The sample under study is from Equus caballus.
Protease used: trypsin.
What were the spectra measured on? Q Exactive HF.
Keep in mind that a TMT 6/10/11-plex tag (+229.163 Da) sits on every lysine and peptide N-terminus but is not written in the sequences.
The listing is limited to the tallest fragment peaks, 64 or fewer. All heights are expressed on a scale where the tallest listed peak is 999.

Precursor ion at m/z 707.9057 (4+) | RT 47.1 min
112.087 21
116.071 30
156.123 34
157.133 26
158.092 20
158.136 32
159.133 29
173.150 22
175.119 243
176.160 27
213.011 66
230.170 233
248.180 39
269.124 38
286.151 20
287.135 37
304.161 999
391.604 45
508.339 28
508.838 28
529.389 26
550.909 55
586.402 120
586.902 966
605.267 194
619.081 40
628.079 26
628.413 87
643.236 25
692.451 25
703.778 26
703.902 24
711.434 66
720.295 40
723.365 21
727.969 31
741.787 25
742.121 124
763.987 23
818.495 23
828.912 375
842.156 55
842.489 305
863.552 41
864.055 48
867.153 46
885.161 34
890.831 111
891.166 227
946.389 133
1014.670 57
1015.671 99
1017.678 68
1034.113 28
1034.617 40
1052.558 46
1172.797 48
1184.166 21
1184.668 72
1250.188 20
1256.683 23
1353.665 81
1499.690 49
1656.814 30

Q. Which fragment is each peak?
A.
175.119: y1 +R
304.161: y2 +E
605.267: y4 +WD
720.295: y5 +D
946.389: y7 +PE
723.365: y10²⁺ +AAK
1656.814: y12 +PN
828.912: y12²⁺
529.389: b3²⁺ +KIK
1172.797: b4 +D
586.902: b4²⁺
391.604: b4³⁺
692.451: b6²⁺ +PN
727.969: b7²⁺ +A
628.413: b9³⁺ +AK
703.778: b11³⁺ +PE
742.121: b12³⁺ +D
842.489: b14³⁺ +WD
158.092: y1-NH3
286.151: y2-H2O
287.135: y2-NH3
643.236: PEDWD internal
711.434: PNAAK internal
112.087: R-NH3 immonium
230.170: whole tag

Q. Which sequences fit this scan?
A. KIKDPNAAKPEDWDER
Probability correct: 0.99
Other possibilities: -